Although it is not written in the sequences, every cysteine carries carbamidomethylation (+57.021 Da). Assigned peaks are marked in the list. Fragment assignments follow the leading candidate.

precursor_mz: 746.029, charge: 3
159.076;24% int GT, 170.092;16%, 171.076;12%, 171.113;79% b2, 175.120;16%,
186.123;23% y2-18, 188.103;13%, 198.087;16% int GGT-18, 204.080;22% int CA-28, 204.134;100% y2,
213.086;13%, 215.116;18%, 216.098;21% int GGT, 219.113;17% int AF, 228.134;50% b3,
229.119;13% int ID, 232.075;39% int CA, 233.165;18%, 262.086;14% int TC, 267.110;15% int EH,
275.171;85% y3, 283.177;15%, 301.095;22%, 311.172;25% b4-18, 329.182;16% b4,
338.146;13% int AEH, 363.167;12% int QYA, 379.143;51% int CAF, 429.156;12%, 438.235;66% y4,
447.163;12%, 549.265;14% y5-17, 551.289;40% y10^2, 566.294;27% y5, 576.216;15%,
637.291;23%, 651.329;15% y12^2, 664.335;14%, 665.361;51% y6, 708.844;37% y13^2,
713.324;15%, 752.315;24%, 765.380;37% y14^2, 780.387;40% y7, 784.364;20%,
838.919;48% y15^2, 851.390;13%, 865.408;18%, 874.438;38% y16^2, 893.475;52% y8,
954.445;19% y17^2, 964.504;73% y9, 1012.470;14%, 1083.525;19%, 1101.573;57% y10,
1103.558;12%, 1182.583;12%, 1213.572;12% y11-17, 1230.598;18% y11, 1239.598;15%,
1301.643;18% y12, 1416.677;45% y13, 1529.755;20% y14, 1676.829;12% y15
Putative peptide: LGGTCAFIDAEHALDVQYAGK
Match confidence: 99%
Next best: nothing close
Modifications: only the fixed ones
Chemical formula: C98H150N26O32S
Explained intensity: 78%
Bond coverage: 18 of 20
Taxon: Cupriavidus metallidurans
Precursor neutral mass: 2235.065 Da

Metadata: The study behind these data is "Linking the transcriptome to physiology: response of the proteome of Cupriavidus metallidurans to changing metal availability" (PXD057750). Organism: Cupriavidus metallidurans CH34. Recorded for this sample: medium: Tris-buffered mineral salt medium with sodium gluconate. The digest was prepared with trypsin. Precursors were fragmented using HCD; instrument: Orbitrap Exploris 480.